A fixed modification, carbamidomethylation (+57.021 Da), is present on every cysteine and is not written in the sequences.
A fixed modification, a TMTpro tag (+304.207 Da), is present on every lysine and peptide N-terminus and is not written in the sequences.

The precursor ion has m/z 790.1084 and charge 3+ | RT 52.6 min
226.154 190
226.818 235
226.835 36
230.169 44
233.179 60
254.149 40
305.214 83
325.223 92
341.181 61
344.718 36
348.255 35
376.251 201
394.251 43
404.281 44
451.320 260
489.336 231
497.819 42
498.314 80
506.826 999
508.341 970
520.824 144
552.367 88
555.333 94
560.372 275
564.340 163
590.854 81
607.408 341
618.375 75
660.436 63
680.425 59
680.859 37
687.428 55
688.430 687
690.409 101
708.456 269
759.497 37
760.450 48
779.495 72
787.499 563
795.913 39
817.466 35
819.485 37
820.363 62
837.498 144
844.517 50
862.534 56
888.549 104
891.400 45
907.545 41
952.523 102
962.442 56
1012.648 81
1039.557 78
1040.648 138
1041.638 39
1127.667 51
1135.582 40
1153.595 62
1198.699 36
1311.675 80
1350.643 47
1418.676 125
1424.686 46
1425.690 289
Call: VTGQVVHDGYTGAVQTK
Estimated confidence: fairly confident, 90%
Close rivals: nothing close
Mods: only the fixed ones; Elemental formula: C92[13C]14H172N24[15N]4O32; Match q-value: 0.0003; Protein: Trypsin (Bd0629, Q6MQ55); Position in protein: 104-120; Order not shown by the fragments: T2-Q4, H7-Y10, G12-A13
Fragment annotation: 305.214 (whole tag), 404.281 (b1), 451.320 (y1), 552.367 (y2), 680.425 (y3), 680.859 (b10^2+), 690.409 (b4), 779.495 (y4), 888.549 (b6), 907.545 (y6)

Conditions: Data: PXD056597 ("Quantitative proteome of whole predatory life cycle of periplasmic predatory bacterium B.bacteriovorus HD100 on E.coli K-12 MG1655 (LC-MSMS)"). The sample material stems from Bdellovibrio bacteriovorus HD100. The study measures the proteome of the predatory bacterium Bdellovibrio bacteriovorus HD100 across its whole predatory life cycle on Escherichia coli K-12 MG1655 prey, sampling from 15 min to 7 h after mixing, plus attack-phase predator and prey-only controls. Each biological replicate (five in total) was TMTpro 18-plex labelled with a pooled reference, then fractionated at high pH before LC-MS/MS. Proteins were subjected to digestion with trypsin. The spectra were recorded on Orbitrap Fusion Lumos.